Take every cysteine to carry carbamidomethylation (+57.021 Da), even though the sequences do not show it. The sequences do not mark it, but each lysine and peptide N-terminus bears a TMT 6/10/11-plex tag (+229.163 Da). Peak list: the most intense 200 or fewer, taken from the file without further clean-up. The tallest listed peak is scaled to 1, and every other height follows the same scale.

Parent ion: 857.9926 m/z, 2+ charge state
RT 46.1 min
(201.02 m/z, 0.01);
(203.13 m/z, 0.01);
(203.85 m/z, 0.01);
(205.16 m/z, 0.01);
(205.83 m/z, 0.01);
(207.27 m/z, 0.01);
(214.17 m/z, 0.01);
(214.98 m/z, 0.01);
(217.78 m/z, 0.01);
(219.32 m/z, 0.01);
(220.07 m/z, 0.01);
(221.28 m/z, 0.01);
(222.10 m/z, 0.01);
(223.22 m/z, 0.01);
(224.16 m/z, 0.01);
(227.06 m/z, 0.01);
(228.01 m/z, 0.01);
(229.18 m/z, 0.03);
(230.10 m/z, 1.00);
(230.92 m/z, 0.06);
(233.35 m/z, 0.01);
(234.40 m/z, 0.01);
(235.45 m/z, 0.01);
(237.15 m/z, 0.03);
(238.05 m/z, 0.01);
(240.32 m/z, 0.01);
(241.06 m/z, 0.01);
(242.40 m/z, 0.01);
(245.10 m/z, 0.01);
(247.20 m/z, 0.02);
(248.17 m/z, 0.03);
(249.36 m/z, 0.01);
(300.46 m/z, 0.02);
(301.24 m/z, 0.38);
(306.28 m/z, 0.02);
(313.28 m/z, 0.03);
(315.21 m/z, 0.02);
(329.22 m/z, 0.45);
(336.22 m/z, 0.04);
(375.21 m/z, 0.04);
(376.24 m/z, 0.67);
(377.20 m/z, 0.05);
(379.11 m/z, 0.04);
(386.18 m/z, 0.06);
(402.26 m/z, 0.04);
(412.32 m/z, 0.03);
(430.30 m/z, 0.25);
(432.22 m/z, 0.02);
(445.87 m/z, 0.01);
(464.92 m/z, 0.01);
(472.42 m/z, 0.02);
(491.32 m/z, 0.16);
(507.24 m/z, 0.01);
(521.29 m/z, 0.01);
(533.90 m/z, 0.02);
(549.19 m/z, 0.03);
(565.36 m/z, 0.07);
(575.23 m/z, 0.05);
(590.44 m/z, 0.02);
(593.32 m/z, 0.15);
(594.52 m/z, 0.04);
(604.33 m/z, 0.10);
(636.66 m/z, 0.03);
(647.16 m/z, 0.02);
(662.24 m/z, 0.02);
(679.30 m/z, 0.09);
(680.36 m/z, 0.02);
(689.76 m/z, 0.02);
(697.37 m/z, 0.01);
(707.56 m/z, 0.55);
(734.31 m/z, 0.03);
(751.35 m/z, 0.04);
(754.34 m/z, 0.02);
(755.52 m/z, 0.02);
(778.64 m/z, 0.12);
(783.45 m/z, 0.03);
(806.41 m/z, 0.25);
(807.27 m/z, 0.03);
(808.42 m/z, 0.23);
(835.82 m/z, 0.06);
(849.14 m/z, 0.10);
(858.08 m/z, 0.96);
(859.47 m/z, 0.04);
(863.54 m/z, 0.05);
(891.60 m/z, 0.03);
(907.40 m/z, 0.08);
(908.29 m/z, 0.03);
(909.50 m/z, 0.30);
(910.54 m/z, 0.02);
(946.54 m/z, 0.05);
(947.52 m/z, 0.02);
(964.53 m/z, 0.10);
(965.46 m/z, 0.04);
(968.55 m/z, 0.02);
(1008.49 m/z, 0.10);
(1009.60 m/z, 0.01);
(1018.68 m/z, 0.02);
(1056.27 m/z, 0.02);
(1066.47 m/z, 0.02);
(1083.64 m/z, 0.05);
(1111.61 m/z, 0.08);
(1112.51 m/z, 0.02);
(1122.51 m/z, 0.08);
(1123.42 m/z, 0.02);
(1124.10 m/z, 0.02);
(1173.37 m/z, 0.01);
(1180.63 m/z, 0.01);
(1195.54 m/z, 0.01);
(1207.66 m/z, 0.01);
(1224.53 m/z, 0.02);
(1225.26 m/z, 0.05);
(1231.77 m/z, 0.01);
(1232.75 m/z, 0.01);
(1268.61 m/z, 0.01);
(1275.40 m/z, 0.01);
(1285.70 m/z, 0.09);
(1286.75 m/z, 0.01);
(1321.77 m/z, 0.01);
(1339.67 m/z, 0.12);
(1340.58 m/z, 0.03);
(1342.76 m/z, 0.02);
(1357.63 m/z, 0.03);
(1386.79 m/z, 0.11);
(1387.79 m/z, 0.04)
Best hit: VTYNVTGFIDK - firm, 99%
Mods: only the fixed ones
Molecular formula: C74[13C]8H129N15[15N]2O22
Calculated monoisotopic mass: 1713.9707 Da
Organism: Mus musculus
Precursor neutral mass: 1713.971 Da
Stretches of unproven order: none
Fragment assignments:
  376.24 y1
  707.56 b4
  329.22 b1
  301.24 a1
  909.50 y6
  806.41 b5
  430.30 b2
  808.42 y5
  491.32 y2
  593.32 b3
  1339.67 b10
  1386.79 y10
  964.53 b7
  604.33 y3
  849.14 precursor-H2O^2+
  1008.49 y7
  1285.70 y9
  679.30 a4
  1111.61 b8
  907.40 b6
  1122.51 y8
  565.36 a3
  1083.64 a8
  575.23 b3-H2O
  946.54 b7-H2O
  377.20 y1 isotope
  402.26 a2
  1387.79 y10 isotope
  965.46 b7 isotope
  751.35 y4
  1340.58 b10 isotope
  807.27 b5 isotope
  734.31 y4-NH3
  412.32 b2-H2O
  908.29 b6 isotope
  891.60 y6-H2O
  1112.51 b8 isotope
  910.54 y6 isotope
  1123.42 y8 isotope
  1009.60 y7 isotope
  1286.75 y9 isotope

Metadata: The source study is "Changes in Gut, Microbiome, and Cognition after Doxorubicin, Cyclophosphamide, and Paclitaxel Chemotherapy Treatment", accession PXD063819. Source species: Mus musculus. Protein digestion was performed with trypsin. Source instrument: Orbitrap Eclipse. MS2 resolution: low (0.5 m/z tolerance).